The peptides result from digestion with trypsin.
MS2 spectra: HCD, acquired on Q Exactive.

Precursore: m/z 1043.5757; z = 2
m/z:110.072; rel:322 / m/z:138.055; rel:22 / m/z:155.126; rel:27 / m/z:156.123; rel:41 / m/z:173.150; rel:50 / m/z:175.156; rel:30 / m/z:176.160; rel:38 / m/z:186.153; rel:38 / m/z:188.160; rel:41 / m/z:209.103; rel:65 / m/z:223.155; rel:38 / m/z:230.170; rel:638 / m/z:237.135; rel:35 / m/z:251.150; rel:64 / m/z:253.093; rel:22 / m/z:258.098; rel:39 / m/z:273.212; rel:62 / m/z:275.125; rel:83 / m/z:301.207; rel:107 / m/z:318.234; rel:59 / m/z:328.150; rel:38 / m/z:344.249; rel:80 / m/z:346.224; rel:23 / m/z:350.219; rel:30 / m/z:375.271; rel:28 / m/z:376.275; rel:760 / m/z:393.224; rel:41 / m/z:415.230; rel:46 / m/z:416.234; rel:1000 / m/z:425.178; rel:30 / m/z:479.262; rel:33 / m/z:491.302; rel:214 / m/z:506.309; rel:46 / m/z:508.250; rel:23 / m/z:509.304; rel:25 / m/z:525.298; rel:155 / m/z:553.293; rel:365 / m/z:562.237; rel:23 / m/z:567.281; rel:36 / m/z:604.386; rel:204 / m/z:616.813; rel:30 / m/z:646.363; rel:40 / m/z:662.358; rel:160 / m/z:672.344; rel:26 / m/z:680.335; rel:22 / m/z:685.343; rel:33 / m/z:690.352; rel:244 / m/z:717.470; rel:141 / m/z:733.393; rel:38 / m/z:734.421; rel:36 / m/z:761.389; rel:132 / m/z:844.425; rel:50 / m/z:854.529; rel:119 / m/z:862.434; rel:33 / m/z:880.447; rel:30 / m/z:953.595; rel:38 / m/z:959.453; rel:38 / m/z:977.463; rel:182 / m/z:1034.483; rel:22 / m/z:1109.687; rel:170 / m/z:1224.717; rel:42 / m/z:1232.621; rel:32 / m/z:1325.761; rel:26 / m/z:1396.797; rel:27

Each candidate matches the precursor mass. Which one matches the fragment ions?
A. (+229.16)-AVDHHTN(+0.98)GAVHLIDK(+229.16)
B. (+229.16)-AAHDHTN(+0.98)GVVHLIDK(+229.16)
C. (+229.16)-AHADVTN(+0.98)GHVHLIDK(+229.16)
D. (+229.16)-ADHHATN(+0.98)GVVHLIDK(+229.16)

D
Ion matches (b and y): 11 for A, 19 for B, 12 for C and 22 for D.

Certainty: confident, 99%
Fragment ions:
y1	376.275
y2	491.302
y3	604.386
y4	717.470
y5	854.529
y6	953.595
y8	1109.687
y9	1224.717
y10	1325.761
y11	1396.797
b1	301.207
b2	416.234
b3	553.293
b4	690.352
b5	761.389
b6	862.434
b7	977.463
b8	1034.483
b9++	567.281
b10	1232.621
b10++	616.813
b11++	685.343
b4-H2O	672.344
b6-H2O	844.425
b7-H2O	959.453
a1	273.212
a3	525.298
a4	662.358
a5	733.393
HA internal	209.103
HL-CO internal	223.155
VH internal	237.135
HL internal	251.150
DH internal	253.093
HH internal	275.125
VHL internal	350.219
GVVH internal	393.224
HATN(+0.98) internal	425.178
HLID internal	479.262
immonium H	110.072
tag ion	230.170